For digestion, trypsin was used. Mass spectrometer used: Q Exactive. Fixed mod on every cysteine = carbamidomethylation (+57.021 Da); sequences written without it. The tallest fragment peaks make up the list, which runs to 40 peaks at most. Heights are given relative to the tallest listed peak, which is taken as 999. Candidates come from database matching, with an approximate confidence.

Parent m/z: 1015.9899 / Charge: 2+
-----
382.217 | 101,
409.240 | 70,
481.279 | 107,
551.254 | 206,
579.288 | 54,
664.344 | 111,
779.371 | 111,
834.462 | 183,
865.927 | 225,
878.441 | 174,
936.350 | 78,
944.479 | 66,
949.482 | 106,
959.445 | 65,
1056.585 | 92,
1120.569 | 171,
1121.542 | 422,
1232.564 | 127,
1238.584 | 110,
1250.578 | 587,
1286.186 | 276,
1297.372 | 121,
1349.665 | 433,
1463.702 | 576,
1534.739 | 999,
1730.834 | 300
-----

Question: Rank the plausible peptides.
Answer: WNPVANVEGN[+0.9840]DVWNFLR 95%

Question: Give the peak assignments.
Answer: 481.279 is int(PVANV), 551.254 is b5-NH3, 834.462 is y6, 865.927 is y15++, 949.482 is y7, 1121.542 is y9, 1232.564 is y10-H2O, 1250.578 is y10, 1349.665 is y11, 1463.702 is y12, 1534.739 is y13, 1730.834 is y15

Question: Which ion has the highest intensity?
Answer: Ion y13 is the peak at m/z 1534.739: the last 13 residues (ANVEGNDVWNFLR), charge 1+.

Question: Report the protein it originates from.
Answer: 5'-adenylylsulfate reductase 1, chloroplastic (APR1, P92979), residues 259 to 275; number of other genes with the same peptide: 6.

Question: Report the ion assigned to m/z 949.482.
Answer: m/z 949.482 = y7; the last 7 residues (DVWNFLR), charge 1+.